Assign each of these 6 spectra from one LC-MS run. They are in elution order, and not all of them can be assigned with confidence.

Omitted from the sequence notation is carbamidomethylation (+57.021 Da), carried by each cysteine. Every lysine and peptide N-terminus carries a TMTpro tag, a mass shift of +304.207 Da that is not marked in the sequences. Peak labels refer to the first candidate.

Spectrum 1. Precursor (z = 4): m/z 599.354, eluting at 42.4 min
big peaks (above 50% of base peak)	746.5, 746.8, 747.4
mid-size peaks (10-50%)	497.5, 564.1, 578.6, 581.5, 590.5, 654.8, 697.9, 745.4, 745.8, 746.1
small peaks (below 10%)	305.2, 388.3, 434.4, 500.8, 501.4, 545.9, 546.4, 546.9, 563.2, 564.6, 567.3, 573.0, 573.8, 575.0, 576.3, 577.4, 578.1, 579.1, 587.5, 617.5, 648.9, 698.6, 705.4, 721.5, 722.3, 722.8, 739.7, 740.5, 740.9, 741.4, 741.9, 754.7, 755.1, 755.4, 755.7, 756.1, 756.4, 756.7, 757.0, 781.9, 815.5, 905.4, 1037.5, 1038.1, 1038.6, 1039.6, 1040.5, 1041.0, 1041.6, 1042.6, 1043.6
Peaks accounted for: y8++ = 745.4; y8+++ = 497.5; y10+++ +AE = 564.1; y13+++ +AAE = 654.8; b4 = 705.4; b6 +AE = 905.4; b8++ +GK = 697.9; b9++ +P = 746.8; y2-NH3 = 590.5
Hits: {"EAAEAEGKPAPQRK": "75%"}
Measured neutral mass: 2393.387 Da

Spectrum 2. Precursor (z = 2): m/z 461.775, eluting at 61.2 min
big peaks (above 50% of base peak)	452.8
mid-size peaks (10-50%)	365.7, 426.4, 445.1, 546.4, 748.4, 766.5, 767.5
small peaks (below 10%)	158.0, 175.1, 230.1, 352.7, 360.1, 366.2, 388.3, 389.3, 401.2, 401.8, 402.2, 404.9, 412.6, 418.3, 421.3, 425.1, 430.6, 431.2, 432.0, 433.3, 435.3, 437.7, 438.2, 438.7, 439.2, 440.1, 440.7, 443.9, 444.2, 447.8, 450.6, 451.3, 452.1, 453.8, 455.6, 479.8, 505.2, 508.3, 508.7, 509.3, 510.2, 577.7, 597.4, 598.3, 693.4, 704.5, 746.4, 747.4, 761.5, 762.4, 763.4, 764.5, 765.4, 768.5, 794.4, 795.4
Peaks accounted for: none
Hits: no peptide assigned
Measured neutral mass: 921.535 Da

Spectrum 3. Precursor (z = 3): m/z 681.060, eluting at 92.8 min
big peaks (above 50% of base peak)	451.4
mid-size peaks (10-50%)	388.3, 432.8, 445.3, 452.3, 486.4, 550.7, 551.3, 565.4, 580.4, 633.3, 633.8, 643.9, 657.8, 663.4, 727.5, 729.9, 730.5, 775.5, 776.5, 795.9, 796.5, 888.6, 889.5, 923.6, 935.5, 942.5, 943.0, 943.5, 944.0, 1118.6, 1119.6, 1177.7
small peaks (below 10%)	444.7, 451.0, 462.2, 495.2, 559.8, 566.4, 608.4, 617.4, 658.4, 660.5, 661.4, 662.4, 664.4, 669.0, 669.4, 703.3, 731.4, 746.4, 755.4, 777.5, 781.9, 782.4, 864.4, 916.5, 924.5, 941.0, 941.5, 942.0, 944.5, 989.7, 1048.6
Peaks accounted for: none
Hits: no peptide assigned
Measured neutral mass: 2040.158 Da

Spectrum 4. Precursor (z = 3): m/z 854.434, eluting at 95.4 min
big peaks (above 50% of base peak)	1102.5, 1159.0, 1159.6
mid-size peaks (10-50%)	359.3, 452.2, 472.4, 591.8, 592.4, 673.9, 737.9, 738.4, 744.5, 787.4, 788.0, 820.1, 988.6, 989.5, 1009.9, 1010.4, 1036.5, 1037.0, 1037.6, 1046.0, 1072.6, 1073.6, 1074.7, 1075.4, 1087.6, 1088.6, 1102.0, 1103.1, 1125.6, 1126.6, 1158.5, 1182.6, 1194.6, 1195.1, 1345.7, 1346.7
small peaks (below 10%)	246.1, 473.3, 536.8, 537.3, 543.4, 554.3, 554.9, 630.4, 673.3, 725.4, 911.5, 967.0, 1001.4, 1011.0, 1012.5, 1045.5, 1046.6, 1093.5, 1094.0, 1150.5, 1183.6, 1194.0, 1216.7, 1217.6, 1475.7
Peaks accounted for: none
Hits: unassigned
Measured neutral mass: 2560.280 Da

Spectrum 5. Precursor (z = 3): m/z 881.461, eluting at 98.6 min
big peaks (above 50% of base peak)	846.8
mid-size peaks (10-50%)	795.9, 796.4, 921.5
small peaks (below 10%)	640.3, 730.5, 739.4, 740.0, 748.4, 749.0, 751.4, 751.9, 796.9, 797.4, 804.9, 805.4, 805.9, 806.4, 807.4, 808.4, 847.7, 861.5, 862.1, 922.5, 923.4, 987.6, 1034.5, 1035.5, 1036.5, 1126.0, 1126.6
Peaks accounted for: y7 = 807.4; y8 +N = 921.5; y9 +L = 1034.5; b4 = 730.5; b10++ = 748.4; b11++ +L = 804.9; b12++ +L = 861.5; b10-H2O++ = 739.4; b11-H2O++ = 795.9; y7 isotope = 808.4; y8 isotope = 922.5; y9 isotope = 1035.5
Hits: {"AQLIQEYEDTLLNPYTAAER": "90%"}
Calculated monoisotopic mass: 2641.3560 Da | Share of listed intensity explained: 33% | Measured neutral mass: 2641.361 Da

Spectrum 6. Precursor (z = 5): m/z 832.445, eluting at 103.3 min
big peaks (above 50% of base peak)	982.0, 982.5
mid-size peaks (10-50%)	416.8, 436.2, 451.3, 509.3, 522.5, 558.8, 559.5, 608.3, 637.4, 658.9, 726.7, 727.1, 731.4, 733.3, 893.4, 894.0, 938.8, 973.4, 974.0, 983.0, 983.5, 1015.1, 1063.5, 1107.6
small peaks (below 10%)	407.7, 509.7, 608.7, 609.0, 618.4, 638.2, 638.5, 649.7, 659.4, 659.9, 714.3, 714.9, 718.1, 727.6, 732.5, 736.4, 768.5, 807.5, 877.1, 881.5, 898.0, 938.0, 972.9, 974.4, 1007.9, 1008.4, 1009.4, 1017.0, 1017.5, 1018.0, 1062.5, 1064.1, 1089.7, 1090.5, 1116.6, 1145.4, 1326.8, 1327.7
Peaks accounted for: y1 +K = 451.3; y2 +A = 522.5; y3 +D = 637.4; y4 +V = 736.4; y5 +A = 807.5; y14++ = 898.0; y16++ +PA = 982.5; y17++ +Y = 1063.5; b3 +VVD = 618.4; b4 +I = 731.4; b7 +TGQ = 1017.5; b7++ = 509.3; b8 +V = 1116.6; b8++ = 558.8; b17++ = 974.0; b18++ +S = 1017.0; b19-H2O++ = 1089.7; b4 isotope = 732.5
Hits: {"VVDITGQVVTEDATAAASYPAPVITDIYGEAVDAK": "90%"}
Calculated monoisotopic mass: 4157.1917 Da | Share of listed intensity explained: 39% | Measured neutral mass: 4157.189 Da

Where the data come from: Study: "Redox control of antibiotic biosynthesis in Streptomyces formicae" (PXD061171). The biological material was derived from Streptomyces formicae. The sample: material: whole-cell biomass; medium: SFM agar; time: 5 days growth. Digestion of the proteins employed trypsin. The instrument was Orbitrap Eclipse, and the fragmentation method was CID. Fragment m/z values are accurate only to about 0.5.